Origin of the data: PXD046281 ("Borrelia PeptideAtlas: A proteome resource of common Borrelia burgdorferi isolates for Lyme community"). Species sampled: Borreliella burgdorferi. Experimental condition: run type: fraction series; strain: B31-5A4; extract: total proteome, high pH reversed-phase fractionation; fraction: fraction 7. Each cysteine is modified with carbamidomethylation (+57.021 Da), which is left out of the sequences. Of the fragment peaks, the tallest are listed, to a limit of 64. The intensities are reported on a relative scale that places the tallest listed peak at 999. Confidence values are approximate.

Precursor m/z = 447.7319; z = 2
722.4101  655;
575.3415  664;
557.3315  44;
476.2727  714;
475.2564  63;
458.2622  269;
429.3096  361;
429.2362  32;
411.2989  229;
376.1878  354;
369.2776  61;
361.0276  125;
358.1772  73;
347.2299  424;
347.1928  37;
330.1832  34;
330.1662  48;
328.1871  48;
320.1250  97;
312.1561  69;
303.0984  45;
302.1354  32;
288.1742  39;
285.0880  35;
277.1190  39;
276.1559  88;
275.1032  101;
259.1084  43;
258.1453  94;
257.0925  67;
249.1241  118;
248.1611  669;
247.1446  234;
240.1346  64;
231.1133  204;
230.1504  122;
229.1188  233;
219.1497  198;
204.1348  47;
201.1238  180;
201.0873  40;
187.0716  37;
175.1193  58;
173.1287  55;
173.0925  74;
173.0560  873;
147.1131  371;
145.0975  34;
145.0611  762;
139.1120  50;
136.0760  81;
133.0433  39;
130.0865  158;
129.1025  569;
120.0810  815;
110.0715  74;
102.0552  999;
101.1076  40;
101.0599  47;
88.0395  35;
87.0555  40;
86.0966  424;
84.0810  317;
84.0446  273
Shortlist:
  N(deam)GFVIN(deam)TK (0.99)
Modified residues: deamidation on N1 and deamidation on N6
Chemical formula: C40H63N9O14
Theoretical neutral mass: 893.4494 Da
Precursor mass error: -0.2 ppm
Share of listed intensity explained: 66%
Order not shown by the fragments: N1-G2, I5-N6
Matched peaks: y1+ 147.1131 | y2+ 248.1611 | y4+ 476.2727 | y5+ 575.3415 | y5++ 288.1742 | y6+ 722.4101 | b2+ 173.0560 | b3+ 320.1250 | y1-H2O+ 129.1025 | y1-NH3+ 130.0865 | y2-H2O+ 230.1504 | y4-H2O+ 458.2622 | y5-H2O+ 557.3315 | b3-NH3+ 303.0984 | a1+ 88.0395 | a2+ 145.0611 | internal IN(deam)-CO 201.1238 | internal FV-CO 219.1497 | internal IN(deam) 229.1188 | internal FV 247.1446 | internal IN(deam)T-H2O 312.1561 | internal VIN(deam) 328.1871 | internal IN(deam)T 330.1662 | internal VIN(deam)T 429.2362 | internal FVIN(deam) 475.2564 | immonium K-NH3 84.0810 | immonium L/I 86.0966 | immonium K 101.1076 | immonium F 120.0810